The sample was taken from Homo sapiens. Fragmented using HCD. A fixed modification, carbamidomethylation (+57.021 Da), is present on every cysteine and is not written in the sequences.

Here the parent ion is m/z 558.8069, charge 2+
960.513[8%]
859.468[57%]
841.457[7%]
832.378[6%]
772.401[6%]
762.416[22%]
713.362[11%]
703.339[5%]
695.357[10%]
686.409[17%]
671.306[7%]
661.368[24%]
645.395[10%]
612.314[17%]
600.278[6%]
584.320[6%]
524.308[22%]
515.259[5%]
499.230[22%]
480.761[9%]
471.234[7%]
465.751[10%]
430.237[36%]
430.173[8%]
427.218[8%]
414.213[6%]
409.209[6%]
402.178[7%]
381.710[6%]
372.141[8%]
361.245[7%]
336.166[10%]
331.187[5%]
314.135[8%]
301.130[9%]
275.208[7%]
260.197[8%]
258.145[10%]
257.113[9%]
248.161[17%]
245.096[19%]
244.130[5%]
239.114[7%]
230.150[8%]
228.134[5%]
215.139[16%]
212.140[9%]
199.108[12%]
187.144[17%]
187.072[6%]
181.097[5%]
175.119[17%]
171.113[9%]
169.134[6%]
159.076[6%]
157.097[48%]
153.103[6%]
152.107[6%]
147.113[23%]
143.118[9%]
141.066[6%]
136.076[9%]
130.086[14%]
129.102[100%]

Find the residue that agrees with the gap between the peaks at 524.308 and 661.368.
It works out to 137.060, which fits histidine (H) (residue mass 137.059).

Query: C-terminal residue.
The residue is lysine (K).

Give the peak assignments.
147.11: y1 +K, 248.16: y2 +T, 361.25: y3 +L, 524.31: y4 +Y, 661.37: y5 +H, 331.19: y5++, 762.42: y6 +T, 381.71: y6++, 859.47: y7 +P, 430.24: y7++, 960.51: y8 +T, 480.76: y8++, 157.10: b1 +(carb)-L, 258.15: b2 +T, 130.09: y1-NH3, 841.46: y7-H2O, 129.10: a1, 230.15: a2, 171.11: internal TP-CO, 181.10: internal TP-H2O, 187.14: internal LT-CO, 199.11: internal TP, 215.14: internal LT, 239.11: internal TH, 301.13: internal HY, 336.17: internal PTH, 402.18: internal THY, 414.21: internal HYL, 499.23: internal PTHY, 515.26: internal THYL, 612.31: internal PTHYL, 713.36: internal PTHYLT, 136.08: Y immonium

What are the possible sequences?
1. (carb)-LTPTHYLTK (0.99)